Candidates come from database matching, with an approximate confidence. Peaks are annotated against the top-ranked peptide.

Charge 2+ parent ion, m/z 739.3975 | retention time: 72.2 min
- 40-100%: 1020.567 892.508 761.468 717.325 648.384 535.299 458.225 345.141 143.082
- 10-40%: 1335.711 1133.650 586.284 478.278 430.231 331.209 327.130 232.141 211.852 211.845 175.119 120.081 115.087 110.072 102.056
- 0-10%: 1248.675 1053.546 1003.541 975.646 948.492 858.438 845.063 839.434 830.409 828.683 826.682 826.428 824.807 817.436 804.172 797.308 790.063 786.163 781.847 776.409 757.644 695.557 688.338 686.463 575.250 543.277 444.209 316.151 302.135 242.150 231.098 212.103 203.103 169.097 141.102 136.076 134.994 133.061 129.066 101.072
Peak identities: y1 175.119, y2 232.141, y3 331.209, y4 478.278, y5 535.299, y6 648.384, y7 761.468, y8 892.508, y9 1020.567, y10 1133.650, y11 1248.675, y12 1335.711, b1 143.082, b3 345.141, b4 458.225, b5 586.284, b6 717.325, b7 830.409, y9-17 1003.541, b2-18 212.103, b3-18 327.130, a1 115.087, a4 430.231, int(LQ) 242.150, int(SDL) 316.151, int(SDLQ) 444.209, immonium Q 101.072, immonium F 120.081
Possible identities:
1) [Carbamyl]-VSDLQMLLGFVGR - very strong
PTMs: carbamylation on the N-terminus
Formula: C65H108N18O19S
Cleavages seen: 12 of 12
Organism: Homo sapiens
Neutral mass: 1476.780 Da
Order not fixed by the main ion series: none

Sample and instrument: The sample is from Homo sapiens. The sample: strain: U2OS; material: cells; method: Q Exactive HF; fraction: F6. enzyme=trypsin. These are HCD spectra.